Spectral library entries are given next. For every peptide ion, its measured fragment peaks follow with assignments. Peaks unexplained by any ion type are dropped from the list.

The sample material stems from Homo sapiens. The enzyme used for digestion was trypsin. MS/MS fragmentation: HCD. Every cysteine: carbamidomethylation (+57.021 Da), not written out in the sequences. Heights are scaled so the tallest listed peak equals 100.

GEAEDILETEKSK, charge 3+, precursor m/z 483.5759
102.055 -- 59 (immonium E)
129.102 -- 60 (y1-H2O)
130.086 -- 16 (y1-NH3)
147.113 -- 44 (y1)
159.076 -- 100 (a2)
187.071 -- 90 (b2)
234.144 -- 10 (y2)
240.097 -- 5 (b3-H2O)
258.109 -- 8 (b3)
316.111 -- 56 (internal AED)
358.158 -- 8 (internal EDI)
362.239 -- 10 (y3)
417.730 -- 20 (y7²⁺)
429.199 -- 17 (internal AEDI)
474.275 -- 7 (y8²⁺)
488.234 -- 8 (internal ETEK)
531.788 -- 28 (y9²⁺)
587.304 -- 29 (y10-H2O²⁺)
592.328 -- 36 (y5)
596.305 -- 25 (y10²⁺)
622.821 -- 6 (y11-H2O²⁺)
631.828 -- 51 (y11²⁺)
703.357 -- 8 (y6-H2O)
721.375 -- 39 (y6)
834.457 -- 47 (y7)
1062.567 -- 7 (y9)
Assignment confidence: secure, 99%